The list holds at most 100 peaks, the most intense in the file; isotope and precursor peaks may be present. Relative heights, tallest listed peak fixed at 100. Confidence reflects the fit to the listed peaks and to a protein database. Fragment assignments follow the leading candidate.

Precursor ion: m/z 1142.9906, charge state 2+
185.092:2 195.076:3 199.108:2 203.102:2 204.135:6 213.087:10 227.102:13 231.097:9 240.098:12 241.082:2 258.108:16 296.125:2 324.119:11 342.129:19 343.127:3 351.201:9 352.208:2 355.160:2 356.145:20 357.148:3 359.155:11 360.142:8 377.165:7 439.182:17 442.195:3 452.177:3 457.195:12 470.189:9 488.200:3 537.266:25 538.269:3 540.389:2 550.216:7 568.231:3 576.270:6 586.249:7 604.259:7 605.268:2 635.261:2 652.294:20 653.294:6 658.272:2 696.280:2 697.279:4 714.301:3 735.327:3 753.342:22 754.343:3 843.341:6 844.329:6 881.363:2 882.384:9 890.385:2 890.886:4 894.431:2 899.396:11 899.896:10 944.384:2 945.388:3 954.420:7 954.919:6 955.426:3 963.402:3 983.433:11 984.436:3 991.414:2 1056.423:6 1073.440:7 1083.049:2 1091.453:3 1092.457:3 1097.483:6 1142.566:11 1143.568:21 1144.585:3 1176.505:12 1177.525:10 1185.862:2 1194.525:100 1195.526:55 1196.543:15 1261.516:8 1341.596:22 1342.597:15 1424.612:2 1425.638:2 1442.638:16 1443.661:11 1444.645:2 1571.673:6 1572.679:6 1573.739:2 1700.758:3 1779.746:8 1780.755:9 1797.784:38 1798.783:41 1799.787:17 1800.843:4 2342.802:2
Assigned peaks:
199.108  int PE-CO
203.102  a2
204.135  y2
213.087  b2-H2O
227.102  int PE
231.097  b2
240.098  int EQ-H2O
258.108  int EQ
342.129  b3-H2O
351.201  y3
352.208  y3 isotope
355.160  int EQP
356.145  int PEE
357.148  int PEE isotope
359.155  int TEQ
360.142  b3
442.195  int PNTE
457.195  int PEET
470.189  b4-H2O
488.200  b4
537.266  y5
538.269  y5 isotope
568.231  b5-NH3
604.259  int PEETF
605.268  int PEETF isotope
635.261  y6-NH3
652.294  y6
653.294  y6 isotope
658.272  int PNTETN(deam)
696.280  b6-H2O
714.301  b6
735.327  y7-H2O
753.342  y7
754.343  y7 isotope
843.341  b7
882.384  y8
890.385  y16-H2O++
890.886  y16-NH3++
899.396  y16++
899.896  y16++ isotope
944.384  b8
945.388  b8 isotope
954.420  y17-H2O++
954.919  y17-H2O++ isotope
955.426  y17-H2O++ 2nd isotope
983.433  y9
984.436  y9 isotope
1073.440  b9-H2O
1091.453  b9
1092.457  b9 isotope
1097.483  y10
1176.505  y11-H2O
1194.525  y11
1195.526  y11 isotope
1341.596  y12
1342.597  y12 isotope
1442.638  y13
1571.673  y14
1572.679  y14 isotope
1797.784  y16
1798.783  y16 isotope
1799.787  y16 2nd isotope
Candidate sequences:
- ETEQPEETFPNTETN(deam)GEFGK [99%]
Precursor error: +0.5 ppm; Source protein: Heterogeneous nuclear ribonucleoprotein K (HNRNPK, P61978); Protein's organism: Homo sapiens; Neutral mass: 2283.967 Da; Order taken from the database: E1-T2, P5-E6, G16-E17, G19-K20

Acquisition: Taxon: Homo sapiens. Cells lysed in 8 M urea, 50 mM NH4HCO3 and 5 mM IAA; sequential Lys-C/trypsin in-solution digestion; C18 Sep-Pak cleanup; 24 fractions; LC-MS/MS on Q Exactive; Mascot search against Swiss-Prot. Conditions of this sample: run type: fraction series; strain: MHCC97H; material: cells; health: hepatocellular carcinoma; method: Q Exactive, data-dependent LC-MS/MS; fraction: fraction 14. Peptides were fragmented with HCD.